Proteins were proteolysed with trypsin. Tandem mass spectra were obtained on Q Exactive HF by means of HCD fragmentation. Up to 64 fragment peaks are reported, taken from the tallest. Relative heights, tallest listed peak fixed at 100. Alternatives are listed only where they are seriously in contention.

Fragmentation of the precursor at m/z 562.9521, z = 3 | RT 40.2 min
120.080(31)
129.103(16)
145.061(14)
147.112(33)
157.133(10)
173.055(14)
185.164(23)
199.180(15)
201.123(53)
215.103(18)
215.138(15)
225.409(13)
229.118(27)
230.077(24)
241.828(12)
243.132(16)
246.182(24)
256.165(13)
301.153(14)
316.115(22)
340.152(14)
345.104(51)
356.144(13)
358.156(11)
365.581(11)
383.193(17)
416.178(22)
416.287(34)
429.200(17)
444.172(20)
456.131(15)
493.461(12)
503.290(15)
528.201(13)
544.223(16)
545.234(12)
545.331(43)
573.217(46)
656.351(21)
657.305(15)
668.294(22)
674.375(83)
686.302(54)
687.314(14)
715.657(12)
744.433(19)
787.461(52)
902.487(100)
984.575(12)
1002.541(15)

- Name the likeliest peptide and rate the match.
  DGGDVELVDIEEGIVK, firm

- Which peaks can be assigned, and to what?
  y8 902.487, y6 674.375, b7 686.302, internal-VE-CO 201.123, y7 787.461, b4 345.104, b6 573.217, y5 545.331, y4 416.287, y1 147.112, internal-VE 229.118, y2 246.182, b3 230.077, b7-H2O 668.294, a5 416.178, internal-EEG 316.115, b5 444.172, internal-DV 215.103, internal-IEEG 429.200, y1-H2O 129.103, internal-EL 243.132, internal-EL-CO 215.138, a2 145.061, b2 173.055

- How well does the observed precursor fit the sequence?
  The m/z calculates to 562.9526, so the error is -0.9 ppm.

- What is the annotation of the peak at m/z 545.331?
  m/z 545.331 is assigned as y5, that is, the last 5 residues (EGIVK), charge 1+.

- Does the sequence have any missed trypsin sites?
  Missed sites: 0.